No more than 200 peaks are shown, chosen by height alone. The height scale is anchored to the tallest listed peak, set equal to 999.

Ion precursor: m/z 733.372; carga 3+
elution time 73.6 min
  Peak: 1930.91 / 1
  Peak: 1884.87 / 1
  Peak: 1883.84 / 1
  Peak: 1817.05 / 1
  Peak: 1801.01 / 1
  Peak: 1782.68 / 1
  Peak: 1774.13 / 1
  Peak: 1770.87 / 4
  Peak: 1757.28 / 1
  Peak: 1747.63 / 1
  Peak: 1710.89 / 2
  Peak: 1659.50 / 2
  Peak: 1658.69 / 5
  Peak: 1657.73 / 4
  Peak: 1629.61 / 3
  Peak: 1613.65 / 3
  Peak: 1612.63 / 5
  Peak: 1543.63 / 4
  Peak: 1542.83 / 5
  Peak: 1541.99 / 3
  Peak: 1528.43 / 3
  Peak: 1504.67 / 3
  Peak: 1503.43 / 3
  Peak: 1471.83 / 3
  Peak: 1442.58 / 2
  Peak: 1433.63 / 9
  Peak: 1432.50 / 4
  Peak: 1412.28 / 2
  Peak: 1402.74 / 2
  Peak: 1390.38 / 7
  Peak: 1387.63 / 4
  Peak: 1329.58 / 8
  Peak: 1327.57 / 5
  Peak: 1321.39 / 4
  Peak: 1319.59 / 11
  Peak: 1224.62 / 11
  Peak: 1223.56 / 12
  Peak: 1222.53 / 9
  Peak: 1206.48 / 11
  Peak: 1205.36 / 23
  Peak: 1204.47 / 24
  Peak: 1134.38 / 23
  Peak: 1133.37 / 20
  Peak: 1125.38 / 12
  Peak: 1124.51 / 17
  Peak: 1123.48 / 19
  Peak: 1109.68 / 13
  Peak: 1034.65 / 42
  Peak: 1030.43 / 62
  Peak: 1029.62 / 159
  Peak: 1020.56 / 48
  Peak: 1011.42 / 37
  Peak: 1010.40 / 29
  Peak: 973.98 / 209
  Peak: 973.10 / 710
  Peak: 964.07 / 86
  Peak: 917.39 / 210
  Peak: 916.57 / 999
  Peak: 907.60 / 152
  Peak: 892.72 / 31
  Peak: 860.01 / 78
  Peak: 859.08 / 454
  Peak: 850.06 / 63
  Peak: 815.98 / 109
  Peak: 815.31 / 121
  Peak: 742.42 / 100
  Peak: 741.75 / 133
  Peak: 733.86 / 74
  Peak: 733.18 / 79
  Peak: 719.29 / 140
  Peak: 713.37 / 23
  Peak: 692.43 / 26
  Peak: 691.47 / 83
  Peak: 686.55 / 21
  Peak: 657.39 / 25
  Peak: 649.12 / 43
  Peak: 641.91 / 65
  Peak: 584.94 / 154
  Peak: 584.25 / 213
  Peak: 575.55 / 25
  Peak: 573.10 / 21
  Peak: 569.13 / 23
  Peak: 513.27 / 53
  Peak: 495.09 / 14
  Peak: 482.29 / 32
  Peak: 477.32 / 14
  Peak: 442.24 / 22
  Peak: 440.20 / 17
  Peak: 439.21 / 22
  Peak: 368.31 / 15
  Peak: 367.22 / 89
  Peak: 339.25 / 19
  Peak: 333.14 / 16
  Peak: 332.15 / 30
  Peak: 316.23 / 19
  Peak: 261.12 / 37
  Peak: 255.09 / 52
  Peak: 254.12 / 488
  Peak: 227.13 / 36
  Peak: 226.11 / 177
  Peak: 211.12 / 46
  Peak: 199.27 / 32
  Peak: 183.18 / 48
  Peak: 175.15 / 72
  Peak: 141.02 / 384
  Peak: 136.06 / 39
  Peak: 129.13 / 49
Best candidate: [Carbamyl]-PLLDSFTVDHTRMEAPAVR
ID confidence: 75%
Competing matches: another sequence or form, probability 25%
Neutral mass: 2197.094 Da
Assignments: y1 (175.15) | y4 (442.24) | y5 (513.27) | y10(2+) (584.25) | y11(2+) (641.91) | y12(2+) (691.47) | y13(2+) (741.75) | y14(2+) (815.31) | y15(2+) (859.08) | y15(3+) (573.10) | y16(2+) (916.57) | y17(2+) (973.10) | y17(3+) (649.12) | y18(2+) (1029.62) | b1 (141.02) | b2 (254.12) | b3 (367.22) | b4 (482.29) | b5 (569.13) | b10(2+) (584.94) | b12(2+) (713.37) | y15-H2O(2+) (850.06) | y16-H2O(2+) (907.60) | y17-H2O(2+) (964.07) | y18-H2O(2+) (1020.56) | a2 (226.11) | b3 isotope (368.31)

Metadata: The digestion used trypsin. Instrument: Orbitrap Fusion (fragmentation by HCD). Fragment tolerance: 0.5 m/z.